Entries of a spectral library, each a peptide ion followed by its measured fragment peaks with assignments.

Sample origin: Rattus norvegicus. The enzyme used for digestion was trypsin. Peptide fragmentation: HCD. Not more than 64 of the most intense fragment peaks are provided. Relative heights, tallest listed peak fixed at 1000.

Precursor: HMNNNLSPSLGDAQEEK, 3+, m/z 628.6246
<pre>
101.071 82 "immonium Q"
129.102 217 "y1-H2O"
136.076 209
147.113 95 "y1"
157.097 71
185.092 93
201.087 81
226.154 184
235.144 331
263.138 249
272.107 70
289.134 95
306.120 148 "b5 2+"
325.223 107
333.189 86
359.120 107
397.239 128
397.667 75 "b7-NH3 2+"
402.216 227
406.180 89 "b7 2+"
434.212 73
443.224 92
444.238 85
445.120 444
446.263 156
447.763 75
460.167 120
471.735 115
478.226 74
497.194 84 "b4"
521.255 128
528.277 93
529.280 200
537.259 373 "y10 2+"
577.806 266
583.335 68
604.301 74 "y5"
606.257 106
611.235 343 "b5"
617.808 134
618.309 182
626.816 1000
630.326 233
630.777 84
721.328 83
724.320 114 "b6"
776.338 258 "y7"
793.341 86 "b7-H2O"
793.470 352
794.332 69 "b7-NH3"
811.352 159 "b7"
856.309 278
885.441 76
889.415 132 "y8"
890.404 207 "b8-H2O"
891.403 216 "b8-H2O isotope"
929.456 314
942.452 127
969.404 80
976.454 133 "y9"
989.478 112
990.472 210
1073.514 358 "y10"
1160.547 98 "y11"
</pre>
P(correct): 99%

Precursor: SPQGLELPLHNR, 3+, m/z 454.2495
<pre>
101.072 211 "immonium Q"
104.053 210
110.072 141 "immonium H"
120.081 487
129.102 97
136.076 169
143.118 135
157.098 553 "a2"
171.113 345
175.119 164 "y1"
185.093 216 "b2"
191.086 98
199.108 97
199.181 89
205.101 218 "y3-NH3 2+"
215.138 138
219.081 152
226.120 127
233.096 167
235.108 110
243.134 91
288.204 165
289.162 98 "y2"
300.157 117 "internal GLE"
318.684 565 "y5 2+"
320.161 228
375.227 234 "y6 2+"
379.217 111
386.885 157
404.239 90
404.776 146
405.270 114
419.565 102
419.899 125
425.240 756 "y11 3+"
426.221 419 "y3"
430.742 182 "y7-H2O 2+"
439.746 95 "y7 2+"
444.268 231
445.120 386
446.235 180
446.299 115
462.267 197
490.244 152
524.801 310 "y9 2+"
525.294 225
539.308 199 "y4"
561.328 228
561.803 104
579.826 218 "y10-H2O 2+"
580.319 303 "y10-NH3 2+"
588.832 137 "y10 2+"
589.314 267
612.301 116 "b6"
636.359 1000 "y5"
638.355 121 "internal PQGLEL"
642.335 90
674.421 349
688.383 217
711.478 347
749.440 129 "y6"
757.367 99
775.412 304
878.479 88 "y7"
</pre>
P(correct): 99%